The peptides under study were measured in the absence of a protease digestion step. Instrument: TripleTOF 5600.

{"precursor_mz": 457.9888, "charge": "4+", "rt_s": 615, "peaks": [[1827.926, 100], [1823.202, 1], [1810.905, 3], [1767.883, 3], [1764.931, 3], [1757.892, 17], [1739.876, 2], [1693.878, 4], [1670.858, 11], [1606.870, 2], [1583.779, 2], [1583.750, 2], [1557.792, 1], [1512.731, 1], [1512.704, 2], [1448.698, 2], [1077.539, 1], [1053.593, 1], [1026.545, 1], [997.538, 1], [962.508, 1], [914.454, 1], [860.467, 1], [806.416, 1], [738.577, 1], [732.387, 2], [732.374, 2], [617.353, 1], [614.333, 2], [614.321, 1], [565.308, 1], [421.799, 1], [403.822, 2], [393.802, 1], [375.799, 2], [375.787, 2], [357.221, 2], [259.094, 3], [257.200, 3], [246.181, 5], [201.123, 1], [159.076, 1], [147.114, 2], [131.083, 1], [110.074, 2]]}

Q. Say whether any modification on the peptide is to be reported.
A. Reportable modification: yes; oxidation on M7.

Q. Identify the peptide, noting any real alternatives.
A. ASLRQEM(+15.99)HKDLEEVK - 0.99

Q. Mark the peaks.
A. 147.11 -> y1, 246.18 -> y2, 617.35 -> y5, 732.37 -> y6, 860.47 -> y7, 997.54 -> y8, 1557.79 -> y12, 1670.86 -> y13, 1757.89 -> y14, 159.08 -> b2, 1583.75 -> b13, 1606.87 -> y13-64, 1739.88 -> y14-18, 131.08 -> a2, 110.07 -> imm. H

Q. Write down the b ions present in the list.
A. b2 and b13.

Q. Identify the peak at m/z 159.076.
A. Assignment for m/z 159.076: b2, i.e. the first 2 residues (AS), charge 1+.

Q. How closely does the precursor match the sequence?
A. Theory gives m/z 457.9860; the error is then +6.1 ppm.